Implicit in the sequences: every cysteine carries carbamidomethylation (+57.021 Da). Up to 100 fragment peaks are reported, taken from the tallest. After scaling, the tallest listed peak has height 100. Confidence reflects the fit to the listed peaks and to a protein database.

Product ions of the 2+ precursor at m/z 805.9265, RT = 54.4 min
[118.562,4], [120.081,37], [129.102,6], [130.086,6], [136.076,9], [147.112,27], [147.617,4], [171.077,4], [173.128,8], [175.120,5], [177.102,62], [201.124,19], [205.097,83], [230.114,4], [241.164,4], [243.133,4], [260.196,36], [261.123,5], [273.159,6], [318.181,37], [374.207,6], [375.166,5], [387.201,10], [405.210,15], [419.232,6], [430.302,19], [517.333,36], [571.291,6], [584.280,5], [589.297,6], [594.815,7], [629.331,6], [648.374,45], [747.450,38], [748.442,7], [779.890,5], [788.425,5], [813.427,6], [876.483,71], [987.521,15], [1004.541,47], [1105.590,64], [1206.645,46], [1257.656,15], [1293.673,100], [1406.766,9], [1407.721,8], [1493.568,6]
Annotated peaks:
y1+ 147.112
y2+ 260.196
y4+ 430.302
y5+ 517.333
y6+ 648.374
y7+ 747.450
y8+ 876.483
y9+ 1004.541
y10+ 1105.590
y11+ 1206.645
y12+ 1293.673
y13+ 1406.766
b2+ 205.097
b3+ 318.181
b4+ 405.210
y1-H2O+ 129.102
y1-NH3+ 130.086
y9-NH3+ 987.521
y11-H2O++ 594.815
b4-H2O+ 387.201
b6-H2O+ 589.297
a2+ 177.102
int. LS-CO 173.128
int. LS 201.124
int. TQ 230.114
imm F 120.081
Rank 1: GFLSTTQEVMSGILK, 0.99
Monoisotopic mass: 1609.8385 Da
Explained intensity: 86%
Bonds covered: 12 of 14
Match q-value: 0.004
Cleavage: one end was not made by the enzyme

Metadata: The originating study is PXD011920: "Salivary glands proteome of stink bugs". Recorded for this sample: material: salivary glands (mature females); extract: soluble protein, trypsin digest. The digesting enzyme was trypsin. Run on Q Exactive Plus.